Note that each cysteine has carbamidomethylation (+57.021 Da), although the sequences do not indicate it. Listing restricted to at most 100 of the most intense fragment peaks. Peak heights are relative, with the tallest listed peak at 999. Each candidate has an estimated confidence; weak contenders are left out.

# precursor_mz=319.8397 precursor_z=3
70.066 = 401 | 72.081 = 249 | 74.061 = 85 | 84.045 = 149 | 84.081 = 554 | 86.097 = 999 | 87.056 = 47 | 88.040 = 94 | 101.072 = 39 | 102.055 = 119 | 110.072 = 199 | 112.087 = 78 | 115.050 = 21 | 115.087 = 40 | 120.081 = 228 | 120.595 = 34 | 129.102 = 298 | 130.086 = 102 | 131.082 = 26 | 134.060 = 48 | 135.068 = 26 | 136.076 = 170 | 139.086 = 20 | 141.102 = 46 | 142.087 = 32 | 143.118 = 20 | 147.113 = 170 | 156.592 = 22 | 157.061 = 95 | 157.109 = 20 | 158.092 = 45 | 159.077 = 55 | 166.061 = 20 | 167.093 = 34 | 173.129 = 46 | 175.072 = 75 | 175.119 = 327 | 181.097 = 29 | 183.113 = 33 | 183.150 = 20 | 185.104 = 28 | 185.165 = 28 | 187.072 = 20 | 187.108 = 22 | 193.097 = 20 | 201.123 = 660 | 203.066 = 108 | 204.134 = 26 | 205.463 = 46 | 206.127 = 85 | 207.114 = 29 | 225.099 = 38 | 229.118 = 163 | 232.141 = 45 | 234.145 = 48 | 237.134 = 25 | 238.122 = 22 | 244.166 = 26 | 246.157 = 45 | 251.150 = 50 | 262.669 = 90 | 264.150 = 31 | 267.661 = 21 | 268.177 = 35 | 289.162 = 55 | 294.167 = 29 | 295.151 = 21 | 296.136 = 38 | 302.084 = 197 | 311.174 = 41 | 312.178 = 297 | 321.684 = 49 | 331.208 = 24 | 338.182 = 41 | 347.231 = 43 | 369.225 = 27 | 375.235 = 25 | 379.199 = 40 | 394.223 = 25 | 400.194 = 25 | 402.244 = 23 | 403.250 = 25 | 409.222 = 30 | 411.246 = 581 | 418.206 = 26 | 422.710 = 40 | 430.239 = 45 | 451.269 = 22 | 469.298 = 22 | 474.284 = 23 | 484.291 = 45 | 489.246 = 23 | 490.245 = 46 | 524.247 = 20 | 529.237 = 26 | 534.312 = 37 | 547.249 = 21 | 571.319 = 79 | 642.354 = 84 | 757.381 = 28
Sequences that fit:
1. LSDASHLSK 0.99
PTMs: none | Chemical formula: C40H68N12O15 | Theoretical neutral mass: 956.4927 Da | From protein: Zinc finger protein 609 (ZNF609, O15014) | Residues: 1101-1109 | Protein's organism: Homo sapiens | Measured neutral mass: 956.497 Da
Fragment matches: imm L/I at 86.097, b2 at 201.123, imm K-NH3 at 84.081, y1-H2O at 129.102, imm H at 110.072, y1 at 147.113, y1-NH3 at 130.086, imm D at 88.040, y1(2+) at 74.061, y6 at 642.354, y5 at 571.319, y6(2+) at 321.684, y2 at 234.145, a2 at 173.129, y4 at 484.291, y3 at 347.231, internal-SHL at 338.182, y7(2+) at 379.199, y8(2+) at 422.710, internal-ASH at 296.136, b2-H2O at 183.113, internal-ASHL at 409.222, y7 at 757.381

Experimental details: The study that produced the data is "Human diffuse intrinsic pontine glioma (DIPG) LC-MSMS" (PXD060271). Sample organism: Homo sapiens. Sample details: material: cells; extract: anti-Flag immunoprecipitation. Peptides were produced with trypsin as the protease. Run on Q Exactive HF, fragmented with HCD.